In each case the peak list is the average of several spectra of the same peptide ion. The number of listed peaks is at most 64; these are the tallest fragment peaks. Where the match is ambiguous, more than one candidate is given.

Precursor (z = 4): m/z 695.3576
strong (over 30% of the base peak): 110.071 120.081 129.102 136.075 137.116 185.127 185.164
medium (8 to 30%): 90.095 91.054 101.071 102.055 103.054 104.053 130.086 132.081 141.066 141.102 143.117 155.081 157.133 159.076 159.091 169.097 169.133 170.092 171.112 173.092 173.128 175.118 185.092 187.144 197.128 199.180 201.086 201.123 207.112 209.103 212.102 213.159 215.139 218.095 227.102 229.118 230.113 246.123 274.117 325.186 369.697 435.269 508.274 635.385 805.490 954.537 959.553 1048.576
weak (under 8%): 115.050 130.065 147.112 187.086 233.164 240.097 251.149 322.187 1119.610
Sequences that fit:
1) GTAYPDPVQAAFIAEQAGADGITVHLR(+10.01): 0.90
Modified residues: a heavy SILAC label on R27
Molecular formula: C117[13C]6H190N30[15N]4O39
Intensity explained: 41%
Source protein: Pyridoxine 5'-phosphate synthase (pdxJ, P0A794)
Organism: Escherichia coli
Annotated peaks: 120.081 Imm-F | 136.075 Imm-Y | 110.071 Imm-H | 185.127 y1 | 101.071 Imm-Q | 102.055 Imm-E | 212.102 b3-H2O | 635.385 y5 | 141.066 b2-H2O | 805.490 y7 | 1048.576 y10 | 435.269 y3 | 325.186 internal-PVQ | 159.076 b2 | 230.113 b3 | 1119.610 y11

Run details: The sample derives from Escherichia coli. The peptide ions were fragmented by HCD.